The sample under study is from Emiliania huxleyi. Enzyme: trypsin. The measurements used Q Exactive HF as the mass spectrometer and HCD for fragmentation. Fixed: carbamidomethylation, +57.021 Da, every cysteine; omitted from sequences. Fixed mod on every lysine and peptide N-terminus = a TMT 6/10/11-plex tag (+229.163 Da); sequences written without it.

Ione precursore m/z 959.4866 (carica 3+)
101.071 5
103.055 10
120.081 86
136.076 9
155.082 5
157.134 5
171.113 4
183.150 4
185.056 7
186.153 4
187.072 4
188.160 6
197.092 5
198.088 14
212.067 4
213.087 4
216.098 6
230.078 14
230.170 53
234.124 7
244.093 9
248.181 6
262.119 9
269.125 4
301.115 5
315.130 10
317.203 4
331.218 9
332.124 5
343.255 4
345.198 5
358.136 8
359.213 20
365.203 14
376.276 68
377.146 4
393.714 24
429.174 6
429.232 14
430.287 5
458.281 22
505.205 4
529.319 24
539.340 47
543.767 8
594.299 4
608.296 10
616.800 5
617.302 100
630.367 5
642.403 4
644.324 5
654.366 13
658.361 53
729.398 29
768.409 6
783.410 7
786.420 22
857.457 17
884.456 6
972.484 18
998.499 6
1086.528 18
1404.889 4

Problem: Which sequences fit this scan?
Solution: EVAEAGADNFVAGSAIFNTEDYK
Reliability: 99%

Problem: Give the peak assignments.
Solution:
imm(F)	120.081
y1	376.276
intact tag	230.170
b4	658.361
y2	539.340
b5	729.398
b3	529.319
b6	786.420
b2	458.281
b1	359.213
b8	972.484
b9	1086.528
b7	857.457
internal NT-H2O	198.088
internal DN	230.078
y3	654.366
internal AGAD	315.130
internal NF	262.119
imm(Y)	136.076
a1	331.218
internal GAD	244.093
internal GADN	358.136
internal NF-CO	234.124
y4	783.410
b6-H2O	768.409
y5	884.456
internal NT	216.098
y6	998.499
a4	630.367
internal ADN	301.115
a2	430.287
internal DNF	377.146
internal VA	171.113
internal AD	187.072

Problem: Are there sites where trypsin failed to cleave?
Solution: No site was missed.